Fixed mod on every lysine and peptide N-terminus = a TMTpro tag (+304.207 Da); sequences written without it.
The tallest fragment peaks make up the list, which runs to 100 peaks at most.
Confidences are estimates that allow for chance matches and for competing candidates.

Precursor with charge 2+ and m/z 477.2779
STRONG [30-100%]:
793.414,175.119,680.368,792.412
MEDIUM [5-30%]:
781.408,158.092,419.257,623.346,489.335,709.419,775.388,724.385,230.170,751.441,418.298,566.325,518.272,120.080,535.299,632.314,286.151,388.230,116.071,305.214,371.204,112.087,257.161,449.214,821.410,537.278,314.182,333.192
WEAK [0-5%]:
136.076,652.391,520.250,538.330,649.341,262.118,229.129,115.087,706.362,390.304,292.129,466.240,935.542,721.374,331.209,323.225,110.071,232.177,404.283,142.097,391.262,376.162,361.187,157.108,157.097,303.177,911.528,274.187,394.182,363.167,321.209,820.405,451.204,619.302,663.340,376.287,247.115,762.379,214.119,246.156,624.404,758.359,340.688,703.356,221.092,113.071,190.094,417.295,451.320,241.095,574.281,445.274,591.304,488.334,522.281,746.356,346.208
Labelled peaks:
112.09 → imm(R-17)
120.08 → imm(F)
157.11 → y1-18
158.09 → y1-17
175.12 → y1
214.12 → int GGV
257.16 → y2-17
262.12 → int GFG
274.19 → y2
305.21 → tag ion
314.18 → y3-17
331.21 → y3
361.19 → int FGGV
371.20 → y4-17
388.23 → y4
391.26 → a2
419.26 → b2
518.27 → y5-17
535.30 → y5
538.33 → a3
566.33 → b3
623.35 → b4
680.37 → b5
Match: GGFGGVR
Conf.: highly likely, 95%
PTMs: only the fixed ones | Formula: C36[13C]7H69N11[15N]2O11 | Error: -0.3 ppm | Matched intensity: 40% | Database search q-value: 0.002 | Source protein: Uncharacterized protein (Spata17, Q8C600) | Position in protein: 95-101 | Neutral mass: 952.541 Da | Residues whose order the peaks leave open: G1-G2

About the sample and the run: Material from Mus musculus was analysed. Sample conditions: strain: C57BL/6J; genotype: wild type; mixed in run: ages 6, 15, 24 and 30 months. The protease used was trypsin. Mass spectrometer: Orbitrap Fusion Lumos.